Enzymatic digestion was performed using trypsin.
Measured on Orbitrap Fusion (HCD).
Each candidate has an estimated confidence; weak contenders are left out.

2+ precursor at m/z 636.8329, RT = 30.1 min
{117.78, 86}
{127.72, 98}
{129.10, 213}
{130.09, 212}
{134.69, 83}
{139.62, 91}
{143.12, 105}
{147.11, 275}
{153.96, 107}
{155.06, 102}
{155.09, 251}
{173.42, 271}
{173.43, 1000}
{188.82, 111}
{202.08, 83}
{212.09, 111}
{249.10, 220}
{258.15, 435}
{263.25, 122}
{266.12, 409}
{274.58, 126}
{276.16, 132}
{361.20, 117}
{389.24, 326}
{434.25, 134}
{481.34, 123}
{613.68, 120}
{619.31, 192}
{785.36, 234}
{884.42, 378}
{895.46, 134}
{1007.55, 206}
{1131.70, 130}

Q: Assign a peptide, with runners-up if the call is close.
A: HQLNYEVLEK
Reliability: confident, 99%
Runners-up: none found

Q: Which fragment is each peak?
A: 129.10 y1-H2O, 130.09 y1-NH3, 147.11 y1, 249.10 b2-NH3, 258.15 y2-H2O, 266.12 b2, 276.16 y2, 361.20 b3-H2O, 389.24 y3, 785.36 b6, 884.42 b7, 1007.55 y8